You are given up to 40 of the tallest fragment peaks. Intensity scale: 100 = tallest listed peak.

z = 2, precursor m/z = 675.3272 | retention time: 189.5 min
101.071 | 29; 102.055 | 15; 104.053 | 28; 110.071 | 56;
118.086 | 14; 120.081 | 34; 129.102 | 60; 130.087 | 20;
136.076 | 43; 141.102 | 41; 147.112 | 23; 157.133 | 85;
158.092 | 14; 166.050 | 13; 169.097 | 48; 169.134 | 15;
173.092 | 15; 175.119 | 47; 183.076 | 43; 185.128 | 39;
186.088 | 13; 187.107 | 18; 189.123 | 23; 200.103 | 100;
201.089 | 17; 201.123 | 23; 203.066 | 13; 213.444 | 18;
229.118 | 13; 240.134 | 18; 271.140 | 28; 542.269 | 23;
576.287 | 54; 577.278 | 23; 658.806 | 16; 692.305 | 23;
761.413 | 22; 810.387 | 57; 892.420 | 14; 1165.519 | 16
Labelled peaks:
175.119 → y1 +R
577.278 → y5
692.305 → y6 +D
892.420 → y8 +SI
1165.519 → y11 +SAD
185.128 → b2 +AI
158.092 → y1-NH3
157.133 → a2
Match: AISADSIDGIC[Carboxymethyl]AR - 90%
Modified residues: carboxymethylation on C11
Chemical formula: C54H92N16O22S
Theoretical neutral mass: 1348.6293 Da
Precursor error: +7.8 ppm
Share of listed intensity explained: 21%

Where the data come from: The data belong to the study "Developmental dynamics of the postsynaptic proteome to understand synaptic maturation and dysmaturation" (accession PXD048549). Species in the dataset: Callithrix jacchus and Mus musculus. The sample: health: normal; time: adult; extract: postsynaptic density fraction. Peptides were produced with trypsin as the protease. Fragmentation was carried out by HCD, with Q Exactive HF-X as the instrument.